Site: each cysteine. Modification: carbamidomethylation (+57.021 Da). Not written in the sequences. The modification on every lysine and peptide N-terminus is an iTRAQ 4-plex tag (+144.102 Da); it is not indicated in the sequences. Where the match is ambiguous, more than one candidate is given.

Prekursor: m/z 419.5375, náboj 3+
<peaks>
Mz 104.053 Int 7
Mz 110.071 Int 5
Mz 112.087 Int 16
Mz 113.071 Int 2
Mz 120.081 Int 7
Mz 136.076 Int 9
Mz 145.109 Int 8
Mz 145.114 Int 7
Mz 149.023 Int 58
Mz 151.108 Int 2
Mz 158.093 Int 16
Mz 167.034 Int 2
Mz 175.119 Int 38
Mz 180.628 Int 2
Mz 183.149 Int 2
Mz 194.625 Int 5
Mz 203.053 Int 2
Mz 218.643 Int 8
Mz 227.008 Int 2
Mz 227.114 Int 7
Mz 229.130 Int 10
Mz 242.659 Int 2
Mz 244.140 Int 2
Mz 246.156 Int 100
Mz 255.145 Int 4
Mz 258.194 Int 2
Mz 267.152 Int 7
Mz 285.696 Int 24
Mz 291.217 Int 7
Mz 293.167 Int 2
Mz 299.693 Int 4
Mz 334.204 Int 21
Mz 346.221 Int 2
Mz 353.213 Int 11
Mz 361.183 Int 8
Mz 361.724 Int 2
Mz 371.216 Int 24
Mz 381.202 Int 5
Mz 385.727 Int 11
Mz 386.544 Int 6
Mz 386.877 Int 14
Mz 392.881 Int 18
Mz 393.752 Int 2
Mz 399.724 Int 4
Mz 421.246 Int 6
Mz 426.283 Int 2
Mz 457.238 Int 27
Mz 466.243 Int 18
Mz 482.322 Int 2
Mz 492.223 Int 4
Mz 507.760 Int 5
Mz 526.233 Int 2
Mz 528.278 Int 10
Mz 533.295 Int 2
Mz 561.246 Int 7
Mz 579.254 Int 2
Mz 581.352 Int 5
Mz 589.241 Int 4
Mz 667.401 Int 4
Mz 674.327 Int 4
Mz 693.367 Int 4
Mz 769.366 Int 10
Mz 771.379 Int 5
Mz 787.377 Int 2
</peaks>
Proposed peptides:
- SRPLS(ph)MDAR | very high
Modifications: phosphorylation on S5
Formula: C45[13C]3H86N16[15N]O18PS
Monoisotopic mass: 1255.5866 Da
Precursor mass error: +3.2 ppm
Backbone bonds with an ion: 6 of 8
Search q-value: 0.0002
Protein: Serine/threonine-protein kinase 10 (Stk10, O55098)
Peak labels:
104.053: imm M
112.087: imm R-NH3
145.109: cleaved tag
158.093: y1-NH3
175.119: y1
194.625: b2 2+
229.130: y2-NH3
246.156: y2
299.693: b4 2+
334.204: b5-H3PO4 2+
361.183: y3
371.216: b2-NH3
386.877: parent-H3PO4 3+
399.724: b6-H3PO4 2+
457.238: b7-H3PO4 2+
492.223: y4
561.246: y5-H3PO4
581.352: b4-NH3
667.401: b5-H3PO4
674.327: y6-H3PO4
771.379: y7-H3PO4

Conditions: Biological source: Mus musculus. Sample conditions: material: primary astrocytes; extract: singly phosphorylated peptides; fraction: 2. Proteolytic enzyme: trypsin. Acquisition instrument: Q Exactive.